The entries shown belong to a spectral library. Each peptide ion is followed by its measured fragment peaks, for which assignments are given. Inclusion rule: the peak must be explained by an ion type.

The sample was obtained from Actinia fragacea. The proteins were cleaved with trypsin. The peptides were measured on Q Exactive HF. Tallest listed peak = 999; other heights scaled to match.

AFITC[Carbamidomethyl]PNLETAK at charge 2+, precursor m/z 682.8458
m/z 102.055: 55 <imm(E)>
m/z 120.080: 380 <imm(F)>
m/z 129.102: 180 <y(1)-H2O>
m/z 130.086: 48 <y(1)-NH3>
m/z 133.043: 105 <imm(C(cam))>
m/z 147.112: 81 <y(1)>
m/z 187.143: 70 <internal IT-CO>
m/z 191.117: 489 <a(2)>
m/z 197.128: 86 <internal IT-H2O>
m/z 212.102: 51 <internal PN>
m/z 215.138: 139 <internal IT>
m/z 219.112: 636 <b(2)>
m/z 262.085: 107 <internal TC[Carbamidomethyl]>
m/z 319.196: 130 <y(3)>
m/z 325.186: 103 <internal PNL>
m/z 332.196: 149 <b(3)>
m/z 415.232: 80 <b(4)-H2O>
m/z 433.242: 99 <b(4)>
m/z 448.238: 102 <y(4)>
m/z 454.227: 116 <internal PNLE>
m/z 466.726: 121 <y(8)^2>
m/z 485.213: 49 <internal C[Carbamidomethyl]PNL>
m/z 772.415: 999 <y(7)>
m/z 932.446: 379 <y(8)>
m/z 1033.492: 616 <y(9)>
m/z 1146.577: 134 <y(10)>
How sure: confident, 99%